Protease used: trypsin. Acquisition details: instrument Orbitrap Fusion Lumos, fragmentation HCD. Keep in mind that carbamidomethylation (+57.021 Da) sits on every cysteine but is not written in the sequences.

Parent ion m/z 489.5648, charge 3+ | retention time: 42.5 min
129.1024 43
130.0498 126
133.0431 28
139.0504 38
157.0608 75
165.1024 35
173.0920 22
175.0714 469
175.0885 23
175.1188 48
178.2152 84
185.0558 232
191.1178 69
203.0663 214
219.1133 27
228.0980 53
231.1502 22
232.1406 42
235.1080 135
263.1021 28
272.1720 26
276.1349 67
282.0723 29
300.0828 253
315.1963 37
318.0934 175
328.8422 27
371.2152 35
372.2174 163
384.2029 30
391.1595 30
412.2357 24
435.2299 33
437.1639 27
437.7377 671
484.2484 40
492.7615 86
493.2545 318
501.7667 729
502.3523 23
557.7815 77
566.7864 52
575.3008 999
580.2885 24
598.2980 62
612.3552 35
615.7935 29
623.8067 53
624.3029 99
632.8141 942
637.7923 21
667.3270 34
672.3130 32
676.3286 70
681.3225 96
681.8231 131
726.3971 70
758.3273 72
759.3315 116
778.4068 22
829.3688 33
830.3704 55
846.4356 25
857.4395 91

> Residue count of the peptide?
The peptide has 12 residues.

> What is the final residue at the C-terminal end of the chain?
That is arginine (R).

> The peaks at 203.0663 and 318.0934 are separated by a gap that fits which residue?
The difference is 115.0271, which corresponds to aspartate (D), residue mass 115.0269.

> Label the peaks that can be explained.
a(2) 175.0714
y(1) 175.1188
b(2)-H2O 185.0558
b(2) 203.0663
y(2) 232.1406
internal DF-CO 235.1080
internal DF 263.1021
internal FQ 276.1349
b(3)-H2O 300.0828
y(5)++ 315.1963
b(3) 318.0934
y(3)-NH3 371.2152
y(6)++ 372.2174
internal DFQ 391.1595
y(7)++ 437.7377
y(8)-NH3++ 493.2545
y(8)++ 501.7667
y(9)-NH3++ 566.7864
y(9)++ 575.3008
y(5)-NH3 612.3552
y(10)-H2O++ 623.8067
y(10)-NH3++ 624.3029
y(10)++ 632.8141
y(11)-H2O++ 667.3270
y(11)++ 676.3286
y(6)-NH3 726.3971
y(7)-NH3 857.4395

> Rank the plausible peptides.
{"DSDFQMNQLRGR": "secure, 99%"}

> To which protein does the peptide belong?
Serotransferrin (TF, F7DHR8), residues 123 to 134; the same sequence is also encoded elsewhere (other genes: 1).